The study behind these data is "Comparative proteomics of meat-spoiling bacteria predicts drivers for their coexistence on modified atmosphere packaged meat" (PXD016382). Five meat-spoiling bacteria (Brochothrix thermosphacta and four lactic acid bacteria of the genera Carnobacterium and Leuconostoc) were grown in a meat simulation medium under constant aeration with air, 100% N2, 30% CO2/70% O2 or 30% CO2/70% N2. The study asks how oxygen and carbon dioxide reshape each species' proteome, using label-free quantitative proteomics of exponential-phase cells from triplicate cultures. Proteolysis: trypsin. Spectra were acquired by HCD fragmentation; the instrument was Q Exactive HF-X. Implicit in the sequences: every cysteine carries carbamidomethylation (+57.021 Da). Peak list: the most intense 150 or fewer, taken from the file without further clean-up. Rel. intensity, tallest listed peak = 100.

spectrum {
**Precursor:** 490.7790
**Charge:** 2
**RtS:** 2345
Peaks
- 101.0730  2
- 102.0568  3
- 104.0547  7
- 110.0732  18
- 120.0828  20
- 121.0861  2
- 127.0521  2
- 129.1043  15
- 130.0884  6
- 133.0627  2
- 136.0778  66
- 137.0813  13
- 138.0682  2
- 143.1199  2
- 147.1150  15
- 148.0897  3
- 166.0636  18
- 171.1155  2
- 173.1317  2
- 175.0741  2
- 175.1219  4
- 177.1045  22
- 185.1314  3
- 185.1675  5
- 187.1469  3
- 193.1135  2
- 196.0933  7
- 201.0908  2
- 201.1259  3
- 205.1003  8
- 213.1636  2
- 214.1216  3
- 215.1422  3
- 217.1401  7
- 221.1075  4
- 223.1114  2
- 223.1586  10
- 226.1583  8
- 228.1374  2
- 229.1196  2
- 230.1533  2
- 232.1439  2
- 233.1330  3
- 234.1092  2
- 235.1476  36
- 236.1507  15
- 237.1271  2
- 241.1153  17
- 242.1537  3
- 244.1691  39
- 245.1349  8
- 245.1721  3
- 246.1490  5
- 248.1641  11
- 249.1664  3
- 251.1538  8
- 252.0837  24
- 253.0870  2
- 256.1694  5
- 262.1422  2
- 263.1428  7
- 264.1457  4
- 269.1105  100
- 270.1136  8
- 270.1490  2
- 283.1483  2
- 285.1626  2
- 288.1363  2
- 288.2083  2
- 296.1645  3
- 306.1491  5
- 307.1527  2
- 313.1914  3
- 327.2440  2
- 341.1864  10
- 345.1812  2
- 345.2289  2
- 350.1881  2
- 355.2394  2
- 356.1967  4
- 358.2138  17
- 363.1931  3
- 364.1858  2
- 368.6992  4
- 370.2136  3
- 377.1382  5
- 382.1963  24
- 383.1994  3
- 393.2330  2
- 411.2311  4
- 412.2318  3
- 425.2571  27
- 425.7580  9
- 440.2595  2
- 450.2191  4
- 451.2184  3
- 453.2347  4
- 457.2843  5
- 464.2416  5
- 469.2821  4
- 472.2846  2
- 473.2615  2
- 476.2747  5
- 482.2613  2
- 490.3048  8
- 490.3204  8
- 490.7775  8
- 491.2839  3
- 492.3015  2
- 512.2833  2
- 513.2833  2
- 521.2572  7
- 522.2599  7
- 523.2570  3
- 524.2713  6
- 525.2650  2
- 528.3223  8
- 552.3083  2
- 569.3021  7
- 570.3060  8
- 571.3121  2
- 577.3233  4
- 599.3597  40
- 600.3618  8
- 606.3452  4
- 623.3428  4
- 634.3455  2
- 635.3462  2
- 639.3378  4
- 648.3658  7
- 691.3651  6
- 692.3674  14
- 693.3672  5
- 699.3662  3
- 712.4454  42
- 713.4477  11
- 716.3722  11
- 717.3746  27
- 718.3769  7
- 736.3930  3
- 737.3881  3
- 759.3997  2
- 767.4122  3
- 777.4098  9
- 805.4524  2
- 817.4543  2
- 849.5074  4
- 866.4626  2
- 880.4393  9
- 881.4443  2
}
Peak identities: 104.0547 Imm-M | 110.0732 Imm-H | 129.1043 y1-H2O | 130.0884 y1-NH3 | 143.1199 internal AV-CO | 147.1150 y1 | 171.1155 internal AV | 185.1314 internal IA | 214.1216 internal VN | 223.1586 internal HI-CO | 226.1583 y2-H2O | 241.1153 a2 | 242.1537 internal AAV | 244.1691 y2 | 245.1721 y2+i | 251.1538 internal HI | 256.1694 internal IAA | 269.1105 b2 | 270.1136 b2+i | 285.1626 internal AVN | 341.1864 y3-NH3 | 355.2394 internal IAAV | 356.1967 internal AAVN | 358.2138 y3 | 364.1858 b3-H2O | 382.1963 b3 | 383.1994 b3+i | 393.2330 internal HIAA | 425.2571 y8²⁺ | 425.7580 y8²⁺+i | 440.2595 y4-NH3 | 453.2347 b4 | 457.2843 y4 | 482.2613 precursor-NH3²⁺ | 490.7775 precursor²⁺ | 491.2839 precursor²⁺+i | 524.2713 b5 | 528.3223 y5 | 599.3597 y6 | 600.3618 y6+i | 623.3428 b6 | 712.4454 y7 | 713.4477 y7+i | 737.3881 b7 | 849.5074 y8
Suggested sequence: MHIAAVNPK
Estimated confidence: almost certain, 99%
Chemical formula: C43H73N13O11S
Theoretical neutral mass: 979.5273 Da
Precursor mass error: +16.4 ppm
Matched intensity: 46%
Cleavages seen: 8 of 8
Organism: Brochothrix thermosphacta
Termini: one end was not made by the enzyme
Order taken from the database: none